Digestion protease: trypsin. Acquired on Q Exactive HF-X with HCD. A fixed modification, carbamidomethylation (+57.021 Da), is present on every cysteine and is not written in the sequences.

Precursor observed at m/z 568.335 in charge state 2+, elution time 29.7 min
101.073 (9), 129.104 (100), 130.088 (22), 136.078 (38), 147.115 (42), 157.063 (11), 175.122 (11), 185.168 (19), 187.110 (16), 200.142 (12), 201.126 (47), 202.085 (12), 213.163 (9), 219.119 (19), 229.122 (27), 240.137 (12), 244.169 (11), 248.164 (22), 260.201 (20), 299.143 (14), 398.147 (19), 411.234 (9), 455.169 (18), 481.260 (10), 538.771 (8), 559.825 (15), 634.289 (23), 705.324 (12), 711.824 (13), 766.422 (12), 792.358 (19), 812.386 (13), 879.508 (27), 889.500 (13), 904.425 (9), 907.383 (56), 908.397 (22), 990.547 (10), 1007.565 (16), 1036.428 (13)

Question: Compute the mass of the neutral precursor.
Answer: Subtract 1.00728 from the m/z and multiply the result by 2: 1134.655 Da.

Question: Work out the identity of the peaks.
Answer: 147.115 is y1 | 248.164 is y2 | 411.234 is y3 | 766.422 is y6 | 879.508 is y7 | 1007.565 is y8 | 129.104 is y1-18 | 130.088 is y1-17 | 990.547 is y8-17 | 240.137 is b2-17 | 559.825 is prec-17(2+) | 101.073 is imm(Q) | 136.078 is imm(Y)

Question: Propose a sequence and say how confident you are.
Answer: KQLNQLYTK (0.99)

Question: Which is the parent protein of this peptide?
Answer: Metallophosphoesterase (RAK27_00075, A0AAW9JTN0, Carnobacterium maltaromaticum), residues 89 to 97.

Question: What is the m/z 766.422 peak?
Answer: The peak at m/z 766.422 is y6: the last 6 residues (NQLYTK), charge 1+.

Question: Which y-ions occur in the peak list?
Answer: y1, y2, y3, y6, y7 and y8.